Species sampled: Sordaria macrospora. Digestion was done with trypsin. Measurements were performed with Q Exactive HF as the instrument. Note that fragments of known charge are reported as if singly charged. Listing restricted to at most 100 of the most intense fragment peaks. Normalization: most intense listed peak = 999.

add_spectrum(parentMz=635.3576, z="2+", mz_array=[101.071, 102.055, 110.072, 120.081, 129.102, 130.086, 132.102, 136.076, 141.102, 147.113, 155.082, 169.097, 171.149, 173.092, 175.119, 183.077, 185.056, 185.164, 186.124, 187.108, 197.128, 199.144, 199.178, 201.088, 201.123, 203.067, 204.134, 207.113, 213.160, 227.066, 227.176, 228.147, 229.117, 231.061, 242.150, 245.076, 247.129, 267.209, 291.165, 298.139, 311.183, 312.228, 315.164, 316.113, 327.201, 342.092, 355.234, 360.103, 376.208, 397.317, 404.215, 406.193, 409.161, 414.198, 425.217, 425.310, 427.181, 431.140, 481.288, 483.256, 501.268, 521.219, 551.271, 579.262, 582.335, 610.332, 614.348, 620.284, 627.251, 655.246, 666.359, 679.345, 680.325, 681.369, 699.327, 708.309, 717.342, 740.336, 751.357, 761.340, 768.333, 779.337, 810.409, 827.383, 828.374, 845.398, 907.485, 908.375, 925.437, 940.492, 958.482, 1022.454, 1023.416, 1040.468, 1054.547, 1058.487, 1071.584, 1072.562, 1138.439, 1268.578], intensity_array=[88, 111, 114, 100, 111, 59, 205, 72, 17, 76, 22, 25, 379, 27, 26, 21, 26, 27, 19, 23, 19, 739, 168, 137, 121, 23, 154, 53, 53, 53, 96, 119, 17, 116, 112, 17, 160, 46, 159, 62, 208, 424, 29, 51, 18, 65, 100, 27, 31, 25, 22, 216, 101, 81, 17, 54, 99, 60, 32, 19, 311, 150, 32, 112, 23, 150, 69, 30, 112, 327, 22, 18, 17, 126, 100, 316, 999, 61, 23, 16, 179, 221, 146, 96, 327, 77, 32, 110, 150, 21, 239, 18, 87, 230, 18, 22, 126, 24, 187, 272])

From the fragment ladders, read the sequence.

The precursor at m/z 635.3576, charge 2+, has a neutral mass of 1268.701 Da.

y series, read from the C-terminus, starting from water plus a proton (19.018):
y1 147.113: +128.095 = K
y3 291.165: +144.052 = a gap that could be G + S
y4 406.193: +115.028 = perhaps D
y5 521.219: +115.026 = D
y6 620.284: +99.065 = V
y7 717.342: +97.058 = P
y8 845.398: +128.056 = Q
y9 958.482: +113.084 = L/I
Mass difference, last y ion to MH+: 311.23 = an unresolved gap

From a start of one proton (1.007), the b ions read from the N-terminal end:
b2 199.144: +198.137 = perhaps V + V
b3 312.228: +113.084 = L/I
b4 425.310: +113.082 = L/I

Reading, N- to C-terminus: {198.137}LLQPVD{115.028}{144.052}K (unresolved stretches are given as masses). Read L as L or I.

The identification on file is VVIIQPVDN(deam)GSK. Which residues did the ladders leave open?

The gap of 198.137 is VV, calculated 198.137.
The gap of 115.028 is N(deam), calculated 115.027.
The gap of 144.052 is GS, calculated 144.053.
Peptide mass: 1268.698 Da (calculated).

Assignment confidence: strong, 95%
Assigned peaks:
101.07	imm. Q
129.10	y1-H2O
130.09	y1-NH3
147.11	y1
171.15	a2
199.14	b2
291.17	y3
312.23	b3
355.23	IIQ internal
397.32	a4
406.19	y4
414.20	y8-H2O²⁺
425.31	b4
427.18	PVDN(deam) internal
521.22	y5
620.28	y6
699.33	y7-H2O
717.34	y7
827.38	y8-H2O
828.37	y8-NH3
845.40	y8
958.48	y9
1054.55	y10-NH3